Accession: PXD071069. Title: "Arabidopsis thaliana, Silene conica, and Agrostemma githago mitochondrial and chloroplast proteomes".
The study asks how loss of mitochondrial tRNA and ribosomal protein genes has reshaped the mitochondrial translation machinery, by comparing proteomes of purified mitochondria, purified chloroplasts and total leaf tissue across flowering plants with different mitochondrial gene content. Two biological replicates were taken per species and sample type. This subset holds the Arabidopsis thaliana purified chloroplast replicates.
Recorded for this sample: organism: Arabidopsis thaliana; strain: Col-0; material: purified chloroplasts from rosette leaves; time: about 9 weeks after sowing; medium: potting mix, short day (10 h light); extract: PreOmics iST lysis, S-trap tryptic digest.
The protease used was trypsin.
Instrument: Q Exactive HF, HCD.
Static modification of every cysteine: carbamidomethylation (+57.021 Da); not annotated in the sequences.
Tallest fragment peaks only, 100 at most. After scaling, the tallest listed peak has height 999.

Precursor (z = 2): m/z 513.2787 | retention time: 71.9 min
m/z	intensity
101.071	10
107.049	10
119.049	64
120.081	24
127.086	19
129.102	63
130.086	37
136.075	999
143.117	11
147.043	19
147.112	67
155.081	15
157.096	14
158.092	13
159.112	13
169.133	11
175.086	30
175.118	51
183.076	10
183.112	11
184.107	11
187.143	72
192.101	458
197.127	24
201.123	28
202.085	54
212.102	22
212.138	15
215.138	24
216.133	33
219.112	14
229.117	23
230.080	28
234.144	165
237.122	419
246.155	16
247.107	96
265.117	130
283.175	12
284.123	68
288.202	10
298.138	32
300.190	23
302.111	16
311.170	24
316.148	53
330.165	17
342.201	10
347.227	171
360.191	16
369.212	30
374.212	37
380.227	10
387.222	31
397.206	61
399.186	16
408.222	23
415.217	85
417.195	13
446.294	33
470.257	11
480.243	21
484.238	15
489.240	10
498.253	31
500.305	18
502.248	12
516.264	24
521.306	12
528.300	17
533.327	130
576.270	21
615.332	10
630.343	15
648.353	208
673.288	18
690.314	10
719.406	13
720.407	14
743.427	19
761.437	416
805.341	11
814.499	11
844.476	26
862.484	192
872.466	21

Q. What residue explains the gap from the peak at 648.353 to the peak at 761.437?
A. The match is leucine or isoleucine (L/I): gap 113.084, residue mass 113.084.

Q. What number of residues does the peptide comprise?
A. A total of 9 residues.

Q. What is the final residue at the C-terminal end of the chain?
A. Residue: lysine (K).

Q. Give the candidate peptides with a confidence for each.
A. YTLDSVLSK, 99%

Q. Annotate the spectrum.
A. [(129.102, "y1-H2O"), (130.086, "y1-NH3"), (136.075, "imm(Y)"), (147.112, "y1"), (183.112, "int(LS-H2O)"), (201.123, "int(LS)"), (215.138, "y4-NH3++"), (216.133, "y2-H2O"), (229.117, "int(LD)"), (234.144, "y2"), (237.122, "a2"), (247.107, "b2-H2O"), (265.117, "b2"), (298.138, "int(LDS-H2O)"), (300.190, "int(SVL)"), (316.148, "int(LDS)"), (330.165, "int(TLD)"), (347.227, "y3"), (360.191, "b3-H2O"), (387.222, "int(SVLS)"), (415.217, "int(LDSV)"), (417.195, "int(TLDS)"), (446.294, "y4"), (533.327, "y5"), (630.343, "y6-H2O"), (648.353, "y6"), (743.427, "y7-H2O"), (761.437, "y7"), (844.476, "y8-H2O"), (862.484, "y8")]